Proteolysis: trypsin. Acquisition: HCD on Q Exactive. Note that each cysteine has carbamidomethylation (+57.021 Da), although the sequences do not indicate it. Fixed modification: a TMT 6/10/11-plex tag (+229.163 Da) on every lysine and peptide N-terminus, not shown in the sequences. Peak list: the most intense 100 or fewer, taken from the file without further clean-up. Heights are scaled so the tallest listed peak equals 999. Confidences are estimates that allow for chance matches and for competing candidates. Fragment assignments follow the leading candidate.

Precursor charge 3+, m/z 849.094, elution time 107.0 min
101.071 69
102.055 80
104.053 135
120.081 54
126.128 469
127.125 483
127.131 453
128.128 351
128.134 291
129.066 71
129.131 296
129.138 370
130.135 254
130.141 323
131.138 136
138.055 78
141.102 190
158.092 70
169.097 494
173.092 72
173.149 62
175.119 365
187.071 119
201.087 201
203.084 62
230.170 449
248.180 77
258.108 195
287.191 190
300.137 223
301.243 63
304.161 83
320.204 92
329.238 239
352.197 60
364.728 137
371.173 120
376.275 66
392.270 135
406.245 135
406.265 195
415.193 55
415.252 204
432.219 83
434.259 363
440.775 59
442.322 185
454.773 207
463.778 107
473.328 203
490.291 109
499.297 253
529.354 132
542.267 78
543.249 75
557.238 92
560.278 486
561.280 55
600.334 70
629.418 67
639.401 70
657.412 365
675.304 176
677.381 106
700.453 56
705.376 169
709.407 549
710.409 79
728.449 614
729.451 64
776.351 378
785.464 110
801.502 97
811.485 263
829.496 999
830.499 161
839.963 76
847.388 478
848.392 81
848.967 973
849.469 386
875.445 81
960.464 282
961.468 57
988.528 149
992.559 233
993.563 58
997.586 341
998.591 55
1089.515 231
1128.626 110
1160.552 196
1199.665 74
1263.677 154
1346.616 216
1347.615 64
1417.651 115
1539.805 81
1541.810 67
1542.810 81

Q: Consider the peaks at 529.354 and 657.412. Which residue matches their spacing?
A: The match is glutamine (Q): gap 128.058, residue mass 128.059.

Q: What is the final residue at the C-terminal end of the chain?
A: That is arginine (R).

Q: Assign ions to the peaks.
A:
- y1 +R, 175.12
- y2 +E, 304.16
- y3 +Q, 432.22
- y4 +Q, 560.28
- y5 +D, 675.30
- y6 +T, 776.35
- y7 +A, 847.39
- y8 +L, 960.46
- y9 +E, 1089.52
- y10 +A, 1160.55
- y12 +GE, 1346.62
- y13 +A, 1417.65
- b1 +V, 329.24
- b2 +L, 442.32
- b3 +S, 529.35
- b4 +Q, 657.41
- b5 +A, 728.45
- b6 +T, 829.50
- b8 +PA, 997.59
- b9 +M, 1128.63
- b10 +A, 1199.67
- y1-NH3, 158.09
- y3-NH3, 415.19
- y4-H2O, 542.27
- y4-NH3, 543.25
- b4-H2O, 639.40
- b6-H2O, 811.49
- a1, 301.24
- a4, 629.42
- a5, 700.45
- a6, 801.50
- AG internal, 129.07
- PA-CO internal, 141.10
- PA internal, 169.10
- AT internal, 173.09
- GE internal, 187.07
- EA internal, 201.09
- AM internal, 203.08
- QE internal, 258.11
- PAM internal, 300.14
- PAMA internal, 371.17
- PAMAGE internal, 557.24
- Imm-Q, 101.07
- Imm-E, 102.06
- Imm-M, 104.05
- intact tag, 230.17
- tag reporter, 126.13
- tag reporter, 127.13
- tag reporter, 127.13
- tag reporter, 128.13
- tag reporter, 128.13
- tag reporter, 129.13
- tag reporter, 129.14
- tag reporter, 130.14
- tag reporter, 130.14
- tag reporter, 131.14
- y4 isotope, 561.28
- b5 isotope, 729.45
- b6 isotope, 830.50
- y7 isotope, 848.39
- y8 isotope, 961.47
- b8 isotope, 998.59
- y12 isotope, 1347.62

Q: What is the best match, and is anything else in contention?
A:
1. VLSQATPAMAGEAELATDQQER, probability 0.99

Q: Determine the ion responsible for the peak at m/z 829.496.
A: m/z 829.496: b6, the first 6 residues (VLSQAT), charge 1+.

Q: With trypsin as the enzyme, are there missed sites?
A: Missed sites: 0.

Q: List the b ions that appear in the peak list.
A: b1, b2, b3, b4, b5, b6, b8, b9 and b10.

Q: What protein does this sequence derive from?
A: Hsp70-binding protein 1 (Hspbp1, Q99P31), residues 97 to 118.